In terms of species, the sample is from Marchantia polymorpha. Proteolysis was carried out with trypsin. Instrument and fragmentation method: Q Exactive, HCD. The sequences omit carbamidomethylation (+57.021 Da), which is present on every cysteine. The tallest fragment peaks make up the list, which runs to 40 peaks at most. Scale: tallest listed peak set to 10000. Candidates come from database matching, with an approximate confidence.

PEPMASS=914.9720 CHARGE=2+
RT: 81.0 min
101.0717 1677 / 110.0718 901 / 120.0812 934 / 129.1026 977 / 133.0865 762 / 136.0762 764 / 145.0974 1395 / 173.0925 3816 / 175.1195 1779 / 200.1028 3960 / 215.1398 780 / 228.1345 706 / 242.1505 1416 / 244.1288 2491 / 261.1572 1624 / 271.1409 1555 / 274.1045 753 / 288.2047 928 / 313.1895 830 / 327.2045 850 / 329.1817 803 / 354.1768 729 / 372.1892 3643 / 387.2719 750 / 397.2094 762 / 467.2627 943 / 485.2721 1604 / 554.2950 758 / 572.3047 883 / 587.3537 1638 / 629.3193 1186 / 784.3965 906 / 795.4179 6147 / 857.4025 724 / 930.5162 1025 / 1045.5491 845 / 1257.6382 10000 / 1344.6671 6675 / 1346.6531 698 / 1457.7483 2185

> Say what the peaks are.
y1+ at 175.1195, y2+ at 288.2047, y3+ at 387.2719, y5+ at 587.3537, y8+ at 930.5162, y9+ at 1045.5491, y11+ at 1257.6382, y11++ at 629.3193, y12+ at 1344.6671, y13+ at 1457.7483, b2+ at 173.0925, b3+ at 244.1288, b4+ at 372.1892, b5+ at 485.2721, b6+ at 572.3047, b8+ at 784.3965, b4-H2O+ at 354.1768, b5-H2O+ at 467.2627, b6-H2O+ at 554.2950, a2+ at 145.0974, int. AQ at 200.1028, int. TI at 215.1398, int. QL at 242.1505, int. AAQ at 271.1409, int. AQL at 313.1895, int. QLS at 329.1817, Q immonium at 101.0717

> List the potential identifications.
  TAAQLSPDDETIAEVLR, probability 99%

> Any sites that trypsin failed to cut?
No, none.